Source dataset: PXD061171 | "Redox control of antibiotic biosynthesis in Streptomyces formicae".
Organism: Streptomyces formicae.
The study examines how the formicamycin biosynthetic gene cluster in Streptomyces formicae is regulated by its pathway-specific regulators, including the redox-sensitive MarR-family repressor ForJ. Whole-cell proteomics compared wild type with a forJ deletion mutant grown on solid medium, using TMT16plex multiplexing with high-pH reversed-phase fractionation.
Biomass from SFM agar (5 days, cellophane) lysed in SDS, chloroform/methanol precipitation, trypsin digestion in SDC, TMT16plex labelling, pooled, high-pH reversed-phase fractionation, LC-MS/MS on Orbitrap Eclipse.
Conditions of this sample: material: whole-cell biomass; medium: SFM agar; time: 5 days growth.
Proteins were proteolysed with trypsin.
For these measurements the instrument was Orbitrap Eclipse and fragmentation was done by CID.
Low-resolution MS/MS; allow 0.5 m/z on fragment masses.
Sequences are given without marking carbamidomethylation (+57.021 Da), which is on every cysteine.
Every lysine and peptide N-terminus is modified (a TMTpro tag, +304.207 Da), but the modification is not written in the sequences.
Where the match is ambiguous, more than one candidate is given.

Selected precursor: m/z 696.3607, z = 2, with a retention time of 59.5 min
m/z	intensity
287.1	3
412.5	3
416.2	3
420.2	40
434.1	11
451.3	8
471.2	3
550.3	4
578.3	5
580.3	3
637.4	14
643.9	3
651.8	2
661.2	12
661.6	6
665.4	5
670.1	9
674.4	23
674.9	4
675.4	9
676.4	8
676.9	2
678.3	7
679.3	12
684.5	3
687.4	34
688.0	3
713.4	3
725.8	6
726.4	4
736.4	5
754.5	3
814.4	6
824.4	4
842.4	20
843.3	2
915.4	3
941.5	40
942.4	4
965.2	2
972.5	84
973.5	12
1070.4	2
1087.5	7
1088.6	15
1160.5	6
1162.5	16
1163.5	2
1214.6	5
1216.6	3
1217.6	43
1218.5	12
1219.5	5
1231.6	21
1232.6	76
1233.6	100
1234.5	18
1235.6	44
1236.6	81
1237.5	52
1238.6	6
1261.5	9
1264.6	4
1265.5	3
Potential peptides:
1. DGTTYVFER 99%
Monoisotopic mass: 1390.7053 Da | Error: +1.1 ppm | Matched intensity: 38% | Bond coverage: 8 of 8 | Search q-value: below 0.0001 | Source protein: Salicylate hydroxylase (KY5_7511, A0A291QLF0) | Taxon: Streptomyces formicae | Order not fixed by the main ion series: none
Peak identities: y2-NH3 287.1, b1 420.2, y3-NH3 434.1, y3 451.3, b3 578.3, b4-H2O 661.2, b4 679.3, precursor-H2O²⁺ 687.4, y5 713.4, b5-H2O 824.4, b5 842.4, b5 13C 843.3, y7 915.4, b6 941.5, b6 13C 942.4, y8 972.5, y8 13C 973.5, b7-H2O 1070.4, b7 1088.6, b8 1217.6, b8 13C 1218.5